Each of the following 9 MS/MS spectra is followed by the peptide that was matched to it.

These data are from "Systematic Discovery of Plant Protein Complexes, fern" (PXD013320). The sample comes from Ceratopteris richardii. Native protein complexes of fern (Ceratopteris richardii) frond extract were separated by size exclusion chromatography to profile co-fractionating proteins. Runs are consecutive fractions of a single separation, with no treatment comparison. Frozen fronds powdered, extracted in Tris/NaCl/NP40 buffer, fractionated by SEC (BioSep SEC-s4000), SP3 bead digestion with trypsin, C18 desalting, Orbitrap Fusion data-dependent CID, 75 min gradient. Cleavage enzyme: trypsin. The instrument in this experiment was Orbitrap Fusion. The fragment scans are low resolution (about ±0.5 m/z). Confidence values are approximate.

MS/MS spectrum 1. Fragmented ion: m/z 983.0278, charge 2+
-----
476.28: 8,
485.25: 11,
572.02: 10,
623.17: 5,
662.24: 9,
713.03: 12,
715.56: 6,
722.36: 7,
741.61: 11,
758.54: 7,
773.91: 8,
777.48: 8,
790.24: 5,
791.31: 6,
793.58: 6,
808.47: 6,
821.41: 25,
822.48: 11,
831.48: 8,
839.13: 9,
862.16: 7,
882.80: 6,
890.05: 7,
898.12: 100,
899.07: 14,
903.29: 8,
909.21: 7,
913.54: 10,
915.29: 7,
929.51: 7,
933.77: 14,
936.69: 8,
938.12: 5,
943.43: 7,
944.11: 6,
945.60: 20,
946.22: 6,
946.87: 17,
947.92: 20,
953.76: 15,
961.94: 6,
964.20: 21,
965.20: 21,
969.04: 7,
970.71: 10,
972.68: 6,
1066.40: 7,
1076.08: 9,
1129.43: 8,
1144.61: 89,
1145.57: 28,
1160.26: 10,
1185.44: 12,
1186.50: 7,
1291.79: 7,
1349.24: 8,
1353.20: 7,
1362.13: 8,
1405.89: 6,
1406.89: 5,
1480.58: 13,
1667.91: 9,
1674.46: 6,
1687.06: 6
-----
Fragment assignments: 476.28 [y10 2+], 485.25 [y5], 821.41 [b8], 822.48 [b8 M+1], 898.12 [y18 2+], 947.92 [y19 2+], 1144.61 [y12], 1145.57 [y12 M+1], 1185.44 [b12], 1186.50 [b12 M+1], 1291.79 [y13], 1405.89 [y15], 1406.89 [y15 M+1], 1480.58 [b15]
Best candidate: AVPYEGGFPPLGPPTPIAGK
Reliability: probable
Molecular formula: C94H141N21O25 | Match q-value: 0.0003

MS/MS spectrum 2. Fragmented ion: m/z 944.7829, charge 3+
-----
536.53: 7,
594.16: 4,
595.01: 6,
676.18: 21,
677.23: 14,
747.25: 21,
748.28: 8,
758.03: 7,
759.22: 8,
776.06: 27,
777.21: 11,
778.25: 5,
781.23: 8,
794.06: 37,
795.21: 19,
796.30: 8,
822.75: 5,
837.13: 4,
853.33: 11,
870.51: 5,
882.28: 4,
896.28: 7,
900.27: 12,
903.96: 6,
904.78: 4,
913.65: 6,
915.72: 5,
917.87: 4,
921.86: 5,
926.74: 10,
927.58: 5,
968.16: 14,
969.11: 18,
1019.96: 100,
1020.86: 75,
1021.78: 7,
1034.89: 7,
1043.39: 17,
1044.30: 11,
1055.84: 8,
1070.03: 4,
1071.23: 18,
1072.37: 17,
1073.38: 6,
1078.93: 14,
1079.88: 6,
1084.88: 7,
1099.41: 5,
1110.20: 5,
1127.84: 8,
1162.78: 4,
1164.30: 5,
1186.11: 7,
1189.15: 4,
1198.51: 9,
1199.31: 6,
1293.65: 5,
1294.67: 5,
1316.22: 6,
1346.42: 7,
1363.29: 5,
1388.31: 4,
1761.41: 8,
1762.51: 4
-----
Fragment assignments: 676.18 [y6], 747.25 [y7], 748.28 [y7 M+1], 759.22 [b16 2+], 776.06 [b9-H2O], 777.21 [b9-H2O M+1], 794.06 [b9], 795.21 [b9 M+1], 822.75 [y15 2+], 1019.96 [y19 2+], 1043.39 [b21 2+], 1071.23 [y10], 1078.93 [b22 2+], 1198.51 [y24 2+], 1388.31 [b15], 1761.41 [b18], 1762.51 [b18 M+1]
Best candidate: TM[Oxidation]STAASGAPPSIAEEEDPNLAPVAYAR
Reliability: probable
Molecular formula: C120H190N32O45S | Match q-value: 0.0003

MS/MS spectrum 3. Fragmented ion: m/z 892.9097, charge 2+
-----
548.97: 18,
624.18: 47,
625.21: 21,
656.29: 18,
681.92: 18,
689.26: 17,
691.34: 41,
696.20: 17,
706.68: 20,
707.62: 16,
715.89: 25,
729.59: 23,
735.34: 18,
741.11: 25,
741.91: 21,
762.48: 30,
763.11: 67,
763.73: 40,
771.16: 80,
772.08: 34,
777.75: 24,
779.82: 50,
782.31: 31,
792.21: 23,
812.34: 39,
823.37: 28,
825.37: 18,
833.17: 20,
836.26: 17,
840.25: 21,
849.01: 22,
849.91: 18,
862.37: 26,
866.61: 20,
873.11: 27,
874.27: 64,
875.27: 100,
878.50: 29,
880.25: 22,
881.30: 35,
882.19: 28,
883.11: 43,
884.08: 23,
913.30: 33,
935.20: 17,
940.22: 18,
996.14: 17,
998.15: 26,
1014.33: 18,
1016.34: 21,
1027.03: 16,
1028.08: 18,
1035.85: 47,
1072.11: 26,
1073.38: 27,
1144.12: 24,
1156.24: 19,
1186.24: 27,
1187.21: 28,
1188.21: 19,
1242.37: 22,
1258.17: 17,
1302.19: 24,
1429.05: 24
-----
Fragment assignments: 624.18 [y6], 625.21 [y6 M+1], 696.20 [b6-NH3], 771.16 [y7], 772.08 [y7 M+1], 779.82 [y13 2+], 836.26 [y14 2+], 881.30 [b7-H2O], 1014.33 [b8], 1072.11 [y9], 1186.24 [y10]
Best candidate: LLEQDNWDFGYDAAK
Reliability: probable
Molecular formula: C81H113N19O27 | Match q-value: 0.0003

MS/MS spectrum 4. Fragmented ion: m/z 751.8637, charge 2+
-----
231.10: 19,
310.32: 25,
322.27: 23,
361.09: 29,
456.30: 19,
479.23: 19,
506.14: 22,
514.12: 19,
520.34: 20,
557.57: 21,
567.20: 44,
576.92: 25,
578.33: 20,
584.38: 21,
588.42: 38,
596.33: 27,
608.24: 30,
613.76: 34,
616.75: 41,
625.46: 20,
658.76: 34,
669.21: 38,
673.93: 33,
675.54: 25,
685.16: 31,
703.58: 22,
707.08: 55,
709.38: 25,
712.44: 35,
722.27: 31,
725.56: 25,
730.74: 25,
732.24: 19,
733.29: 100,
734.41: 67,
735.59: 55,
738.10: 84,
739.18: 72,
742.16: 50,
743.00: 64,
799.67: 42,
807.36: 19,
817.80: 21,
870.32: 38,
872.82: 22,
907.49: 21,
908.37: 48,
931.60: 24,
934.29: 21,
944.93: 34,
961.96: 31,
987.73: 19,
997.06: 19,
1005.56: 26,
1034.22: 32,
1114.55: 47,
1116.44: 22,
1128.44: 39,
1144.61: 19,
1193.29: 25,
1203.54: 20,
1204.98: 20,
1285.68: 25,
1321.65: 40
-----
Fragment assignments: 310.32 [y2], 361.09 [a4], 520.34 [y9-H2O 2+], 567.20 [y5], 743.00 [prec-H2O 2+], 1114.55 [y10], 1193.29 [b12]
Best candidate: SMGLGDLDFSAVYK
Reliability: probable
Molecular formula: C67H103N15O22S | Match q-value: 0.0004

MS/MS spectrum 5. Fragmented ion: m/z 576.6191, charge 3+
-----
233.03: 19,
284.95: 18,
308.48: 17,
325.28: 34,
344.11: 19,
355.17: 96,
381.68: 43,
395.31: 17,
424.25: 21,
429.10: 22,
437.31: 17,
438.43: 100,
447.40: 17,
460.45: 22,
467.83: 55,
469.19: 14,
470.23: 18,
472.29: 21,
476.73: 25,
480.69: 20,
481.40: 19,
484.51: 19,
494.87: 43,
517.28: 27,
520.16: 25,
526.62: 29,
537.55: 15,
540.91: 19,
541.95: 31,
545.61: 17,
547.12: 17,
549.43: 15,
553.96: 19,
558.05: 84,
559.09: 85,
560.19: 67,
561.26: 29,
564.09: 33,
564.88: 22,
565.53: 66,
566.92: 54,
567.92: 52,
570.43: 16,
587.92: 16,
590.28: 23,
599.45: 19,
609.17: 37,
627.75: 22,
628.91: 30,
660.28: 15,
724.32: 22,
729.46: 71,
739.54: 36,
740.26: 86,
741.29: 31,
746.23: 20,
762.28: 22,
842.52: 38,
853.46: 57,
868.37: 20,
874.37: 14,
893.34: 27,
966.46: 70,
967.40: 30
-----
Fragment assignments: 325.28 [b6 2+], 381.68 [b7 2+], 438.43 [b8 2+], 494.87 [b9 2+], 740.26 [y6], 741.29 [y6 M+1], 762.28 [b7], 853.46 [y7], 966.46 [y8], 967.40 [y8 M+1]
Best candidate: DHGMHALIIYDDLSK
Reliability: probable
Molecular formula: C76H118N20O24S | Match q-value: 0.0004

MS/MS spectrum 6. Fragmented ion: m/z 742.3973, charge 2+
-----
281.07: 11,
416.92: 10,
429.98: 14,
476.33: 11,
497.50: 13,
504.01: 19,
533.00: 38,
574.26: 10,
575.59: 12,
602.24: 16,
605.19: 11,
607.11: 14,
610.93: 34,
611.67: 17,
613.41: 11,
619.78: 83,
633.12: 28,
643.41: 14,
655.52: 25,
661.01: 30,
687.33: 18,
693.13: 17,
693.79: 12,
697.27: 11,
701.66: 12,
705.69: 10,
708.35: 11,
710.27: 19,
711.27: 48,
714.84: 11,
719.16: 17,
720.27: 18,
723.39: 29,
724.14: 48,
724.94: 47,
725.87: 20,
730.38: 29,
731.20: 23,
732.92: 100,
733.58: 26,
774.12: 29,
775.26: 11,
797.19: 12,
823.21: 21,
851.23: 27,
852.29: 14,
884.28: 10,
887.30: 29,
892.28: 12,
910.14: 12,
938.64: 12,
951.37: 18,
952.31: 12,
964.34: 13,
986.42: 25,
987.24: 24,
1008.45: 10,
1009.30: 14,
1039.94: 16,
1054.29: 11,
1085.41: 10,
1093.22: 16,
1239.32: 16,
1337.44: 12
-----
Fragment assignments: 533.00 [y5], 661.01 [y6], 693.13 [b7-NH3], 710.27 [b7], 732.92 [prec-H2O 2+], 774.12 [y7], 775.26 [y7 M+1], 823.21 [b8], 887.30 [y8], 951.37 [b9], 952.31 [b9 M+1], 986.42 [y9], 1008.45 [b10], 1085.41 [y10]
Best candidate: AQQAVVLLQGGDER
Reliability: secure
Molecular formula: C62H106N20O22 | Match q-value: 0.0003

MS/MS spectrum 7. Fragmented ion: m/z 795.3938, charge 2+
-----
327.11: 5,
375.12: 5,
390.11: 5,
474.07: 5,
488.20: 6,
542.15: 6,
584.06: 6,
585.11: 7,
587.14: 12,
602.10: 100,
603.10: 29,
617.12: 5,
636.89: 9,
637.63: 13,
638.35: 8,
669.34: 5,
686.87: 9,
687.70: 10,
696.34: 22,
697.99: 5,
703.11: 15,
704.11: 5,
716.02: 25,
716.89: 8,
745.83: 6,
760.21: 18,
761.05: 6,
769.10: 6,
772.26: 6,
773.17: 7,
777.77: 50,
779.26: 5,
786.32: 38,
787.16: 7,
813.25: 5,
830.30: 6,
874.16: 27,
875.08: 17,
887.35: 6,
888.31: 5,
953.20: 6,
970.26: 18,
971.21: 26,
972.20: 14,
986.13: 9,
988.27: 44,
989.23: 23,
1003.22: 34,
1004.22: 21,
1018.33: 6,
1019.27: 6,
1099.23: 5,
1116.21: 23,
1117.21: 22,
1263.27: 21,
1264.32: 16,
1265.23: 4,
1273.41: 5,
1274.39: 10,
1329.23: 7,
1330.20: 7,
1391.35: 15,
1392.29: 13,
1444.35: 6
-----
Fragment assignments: 327.11 [b4], 390.11 [y3], 474.07 [b5], 584.06 [y5-H2O], 585.11 [y5-NH3], 587.14 [b6], 602.10 [y5], 603.10 [y5 M+1], 696.34 [y13 2+], 703.11 [y6], 704.11 [y6 M+1], 745.83 [y14 2+], 760.21 [y7], 761.05 [y7 M+1], 786.32 [prec-H2O 2+], 813.25 [b8-NH3], 830.30 [b8], 874.16 [y8], 875.08 [y8 M+1], 887.35 [b9], 970.26 [b10-H2O], 971.21 [b10-NH3], 972.20 [b10-NH3 M+1], 986.13 [y9-NH3], 988.27 [b10], 989.23 [b10 M+1], 1003.22 [y9], 1004.22 [y9 M+1], 1099.23 [y10-NH3], 1116.21 [y10], 1263.27 [y11], 1264.32 [y11 M+1], 1391.35 [y13], 1392.29 [y13 M+1]
Best candidate: VVGAFLENGTPDENK
Reliability: secure
Molecular formula: C69H108N18O25 | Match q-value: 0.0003

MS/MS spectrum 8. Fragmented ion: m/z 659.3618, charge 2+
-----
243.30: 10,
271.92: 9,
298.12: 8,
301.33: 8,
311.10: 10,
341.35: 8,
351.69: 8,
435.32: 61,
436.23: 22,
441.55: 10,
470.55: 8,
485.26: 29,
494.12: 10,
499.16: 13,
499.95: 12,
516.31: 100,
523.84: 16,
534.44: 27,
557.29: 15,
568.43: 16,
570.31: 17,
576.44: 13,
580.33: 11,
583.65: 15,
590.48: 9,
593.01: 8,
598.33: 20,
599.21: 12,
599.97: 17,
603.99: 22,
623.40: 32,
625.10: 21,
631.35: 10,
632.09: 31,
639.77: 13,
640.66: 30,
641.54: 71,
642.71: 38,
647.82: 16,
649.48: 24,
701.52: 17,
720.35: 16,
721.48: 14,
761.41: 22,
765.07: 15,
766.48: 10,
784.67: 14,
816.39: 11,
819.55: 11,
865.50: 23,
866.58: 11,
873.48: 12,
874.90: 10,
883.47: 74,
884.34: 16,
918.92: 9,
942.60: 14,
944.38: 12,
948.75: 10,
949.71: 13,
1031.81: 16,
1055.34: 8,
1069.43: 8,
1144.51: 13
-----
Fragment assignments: 435.32 [y3], 436.23 [y3 M+1], 499.16 [b5], 516.31 [y4-H2O], 523.84 [y9 2+], 580.33 [b6-H2O or y10 2+], 598.33 [b6], 720.35 [y6], 766.48 [b8-H2O], 819.55 [y7], 865.50 [b9-H2O], 866.58 [b9-H2O M+1], 883.47 [b9], 884.34 [b9 M+1]
Best candidate: SAIVQVDAVPYR
Reliability: secure
Molecular formula: C59H96N16O18 | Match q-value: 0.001

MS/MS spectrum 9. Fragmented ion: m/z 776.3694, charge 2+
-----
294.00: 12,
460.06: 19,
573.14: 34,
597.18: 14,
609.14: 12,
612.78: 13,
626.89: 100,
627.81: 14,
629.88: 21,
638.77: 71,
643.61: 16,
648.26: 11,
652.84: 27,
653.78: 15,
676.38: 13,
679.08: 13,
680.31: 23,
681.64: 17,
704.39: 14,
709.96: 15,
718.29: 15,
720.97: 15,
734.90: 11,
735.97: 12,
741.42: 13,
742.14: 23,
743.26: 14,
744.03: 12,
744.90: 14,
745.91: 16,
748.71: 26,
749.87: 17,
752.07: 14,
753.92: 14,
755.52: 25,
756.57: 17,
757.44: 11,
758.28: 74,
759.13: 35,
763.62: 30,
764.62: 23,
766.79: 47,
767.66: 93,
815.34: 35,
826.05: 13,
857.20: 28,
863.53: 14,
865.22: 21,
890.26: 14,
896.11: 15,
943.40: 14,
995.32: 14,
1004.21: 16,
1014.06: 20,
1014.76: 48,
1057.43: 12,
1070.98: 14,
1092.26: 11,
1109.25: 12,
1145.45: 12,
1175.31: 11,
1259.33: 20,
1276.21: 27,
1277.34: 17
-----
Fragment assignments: 460.06 [y4], 573.14 [y5], 609.14 [b5], 815.34 [y7], 943.40 [y8], 1057.43 [y9], 1092.26 [b9]
Best candidate: YDESNQELLEGVR
Reliability: probable
Molecular formula: C65H102N18O26 | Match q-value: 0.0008